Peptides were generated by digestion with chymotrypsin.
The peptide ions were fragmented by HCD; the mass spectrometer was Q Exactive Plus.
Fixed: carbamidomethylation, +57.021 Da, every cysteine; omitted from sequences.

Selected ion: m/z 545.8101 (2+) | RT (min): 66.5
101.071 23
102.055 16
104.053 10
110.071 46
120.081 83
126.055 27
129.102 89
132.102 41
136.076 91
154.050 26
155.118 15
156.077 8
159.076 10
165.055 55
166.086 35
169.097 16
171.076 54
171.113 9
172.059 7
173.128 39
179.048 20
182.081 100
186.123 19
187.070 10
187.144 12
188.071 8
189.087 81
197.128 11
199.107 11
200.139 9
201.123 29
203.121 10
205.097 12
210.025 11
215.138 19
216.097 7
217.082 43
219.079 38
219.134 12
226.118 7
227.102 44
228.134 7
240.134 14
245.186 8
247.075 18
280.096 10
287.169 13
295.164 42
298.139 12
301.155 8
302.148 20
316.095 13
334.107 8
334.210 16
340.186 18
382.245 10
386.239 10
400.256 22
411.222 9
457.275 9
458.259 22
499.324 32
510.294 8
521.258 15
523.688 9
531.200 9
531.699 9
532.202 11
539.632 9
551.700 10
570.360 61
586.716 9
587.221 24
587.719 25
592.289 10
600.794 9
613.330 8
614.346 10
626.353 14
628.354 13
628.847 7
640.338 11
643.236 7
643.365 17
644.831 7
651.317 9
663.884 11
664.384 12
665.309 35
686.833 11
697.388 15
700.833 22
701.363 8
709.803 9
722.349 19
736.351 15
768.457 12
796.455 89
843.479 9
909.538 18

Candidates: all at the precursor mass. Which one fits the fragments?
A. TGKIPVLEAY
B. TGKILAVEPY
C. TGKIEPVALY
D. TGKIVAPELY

TGKIVAPELY, choice D.

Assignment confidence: 99%
Assigned peaks: 102.055 [immonium E], 136.076 [immonium Y], 159.076 [b2], 182.081 [y1], 287.169 [b3], 295.164 [y2], 298.139 [internal-APE], 334.210 [b7^2+], 340.186 [internal-PEL], 382.245 [b4-H2O], 400.256 [b4], 411.222 [internal-APEL], 458.259 [y8-NH3^2+], 499.324 [b5], 521.258 [y4], 570.360 [b6], 592.289 [y5], 768.457 [a8], 796.455 [b8], 909.538 [b9]